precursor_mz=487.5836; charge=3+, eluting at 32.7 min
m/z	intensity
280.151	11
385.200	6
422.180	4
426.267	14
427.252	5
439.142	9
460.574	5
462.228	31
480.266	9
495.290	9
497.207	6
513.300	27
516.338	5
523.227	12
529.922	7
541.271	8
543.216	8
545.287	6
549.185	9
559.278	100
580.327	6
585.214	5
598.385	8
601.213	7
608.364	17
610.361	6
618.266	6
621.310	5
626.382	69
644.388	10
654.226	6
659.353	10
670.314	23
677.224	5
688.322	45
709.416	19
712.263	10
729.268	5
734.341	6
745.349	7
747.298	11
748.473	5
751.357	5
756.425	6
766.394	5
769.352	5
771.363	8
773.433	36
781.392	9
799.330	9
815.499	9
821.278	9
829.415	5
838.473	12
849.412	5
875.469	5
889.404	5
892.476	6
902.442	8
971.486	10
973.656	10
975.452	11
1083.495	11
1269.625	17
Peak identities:
462.228  y4
559.278  y5 +P
688.322  y6 +E
426.267  b4
513.300  b5 +S
626.382  b6 +I
541.271  y5-H2O
670.314  y6-H2O
771.363  y7-CH4SO
495.290  b5-H2O
608.364  b6-H2O
709.416  b7-CH4SO
598.385  a6
Proposed sequence: KPTVSIM(ox)EPGETR (secure)
Calculated mass: 1459.7341 Da | Mass error: -3.5 ppm | Explained intensity: 48% | Cleavages seen: 6 of 12 | Species: Homo sapiens | Precursor neutral mass: 1459.729 Da

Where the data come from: Sample organism: Homo sapiens. Sample details: material: esophageal biopsy. Protein cleavage by trypsin. Mass spectrometer used: timsTOF Pro 2.